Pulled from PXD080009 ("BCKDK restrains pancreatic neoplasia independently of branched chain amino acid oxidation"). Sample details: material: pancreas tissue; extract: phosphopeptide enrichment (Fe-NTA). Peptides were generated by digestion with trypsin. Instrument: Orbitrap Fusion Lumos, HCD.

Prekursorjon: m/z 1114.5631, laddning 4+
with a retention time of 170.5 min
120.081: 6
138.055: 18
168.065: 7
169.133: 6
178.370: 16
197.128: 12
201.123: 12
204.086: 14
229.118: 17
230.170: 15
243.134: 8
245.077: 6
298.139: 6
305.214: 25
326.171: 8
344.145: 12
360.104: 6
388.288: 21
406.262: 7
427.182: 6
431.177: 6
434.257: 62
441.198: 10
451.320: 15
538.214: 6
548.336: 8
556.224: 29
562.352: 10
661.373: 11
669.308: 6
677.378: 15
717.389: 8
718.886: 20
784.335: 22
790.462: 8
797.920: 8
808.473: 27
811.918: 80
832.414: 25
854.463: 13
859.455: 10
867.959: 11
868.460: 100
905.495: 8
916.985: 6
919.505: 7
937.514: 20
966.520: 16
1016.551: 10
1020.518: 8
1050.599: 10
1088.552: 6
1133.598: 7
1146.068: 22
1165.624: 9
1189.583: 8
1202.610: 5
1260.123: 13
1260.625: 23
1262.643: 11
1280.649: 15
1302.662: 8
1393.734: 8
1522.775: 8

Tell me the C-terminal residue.
Leucine or isoleucine, written L/I.

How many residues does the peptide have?
31 amino acid residues.

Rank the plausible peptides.
(+304.21)-EPWDGK(+304.21)DGELPVEDDIDLSDVELDDLEK(+304.21)DEL
Confidence: high, 99%
Alternative assignments: none

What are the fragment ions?
808.473 = y4 | 937.514 = y5 | 1050.599 = y6 | 1165.624 = y7 | 1280.649 = y8 | 1393.734 = y9 | 1522.775 = y10 | 434.257 = b1 | 717.389 = b3 | 832.414 = b4 | 661.373 = b6^2 | 718.886 = b7^2 | 811.918 = b9^2 | 868.460 = b10^2 | 916.985 = b11^2 | 966.520 = b12^2 | 1088.552 = b14^2 | 1146.068 = b15^2 | 1202.610 = b16^2 | 1260.123 = b17^2 | 243.134 = y2-H2O | 790.462 = y4-H2O | 919.505 = y5-H2O | 1262.643 = y8-H2O | 859.455 = b10-H2O^2 | 406.262 = a1 | 169.133 = internal PV-CO | 197.128 = internal PV | 201.123 = internal LS | 229.118 = internal VE | 245.077 = internal ED | 326.171 = internal PVE | 344.145 = internal VED | 360.104 = internal EDD | 431.177 = internal DLSD | 441.198 = internal PVED | 548.336 = internal K(+304.21)D | 556.224 = internal PVEDD | 562.352 = internal EK(+304.21) | 669.308 = internal PVEDDI | 677.378 = internal EK(+304.21)D | 305.214 = whole tag | 1260.625 = b17^2 iso1

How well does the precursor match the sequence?
The calculated value is m/z 1114.5625, and the resulting error is +0.5 ppm.